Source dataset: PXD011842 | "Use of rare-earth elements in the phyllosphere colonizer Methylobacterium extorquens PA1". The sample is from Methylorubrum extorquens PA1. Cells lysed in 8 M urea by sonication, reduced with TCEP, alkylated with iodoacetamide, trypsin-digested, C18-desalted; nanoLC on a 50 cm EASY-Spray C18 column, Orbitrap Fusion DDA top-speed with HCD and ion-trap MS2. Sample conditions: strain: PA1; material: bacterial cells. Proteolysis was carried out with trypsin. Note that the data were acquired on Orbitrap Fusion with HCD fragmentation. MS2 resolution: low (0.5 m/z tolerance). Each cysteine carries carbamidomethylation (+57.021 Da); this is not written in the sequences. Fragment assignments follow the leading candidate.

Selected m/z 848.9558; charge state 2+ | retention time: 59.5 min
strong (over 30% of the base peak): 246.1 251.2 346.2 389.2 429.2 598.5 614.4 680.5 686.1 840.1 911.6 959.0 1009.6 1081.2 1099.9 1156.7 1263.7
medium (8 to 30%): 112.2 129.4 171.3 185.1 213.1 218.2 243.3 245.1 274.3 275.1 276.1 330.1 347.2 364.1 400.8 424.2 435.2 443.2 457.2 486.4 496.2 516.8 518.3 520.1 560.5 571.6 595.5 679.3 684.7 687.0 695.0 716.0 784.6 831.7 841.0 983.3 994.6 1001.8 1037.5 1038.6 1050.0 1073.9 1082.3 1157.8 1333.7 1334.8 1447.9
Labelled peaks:
y(2)+ +AR	246.1
y(6)+	614.4
y(8)+ +VA	784.6
y(11)+ +VES	1099.9
y(13)+ +AY	1333.7
b(2)+ +HL	251.2
b(5)+ +LAY	598.5
y(4)-NH3+	429.2
b(9)-H2O+	994.6
precursor-H2O++	840.1
y(13)+ 13C	1334.8
Peptide call: HLLAYVESVAPAEAAR (very strong, 99%)
Chemical formula: C76H121N21O23
Monoisotopic mass: 1695.8944 Da
Mass error: +1.5 ppm
Intensity explained: 23%
Cleavages seen: 6 of 15
Source protein: Glycosyl transferase family 2 (BK022_08125, A0A1S1P7L0)
Protein's organism: Methylorubrum extorquens
Observed mass: 1695.897 Da
Residues whose order the peaks leave open: H1-L2, A4-Y5, V6-S8, V9-A10, P11-A14, A15-R16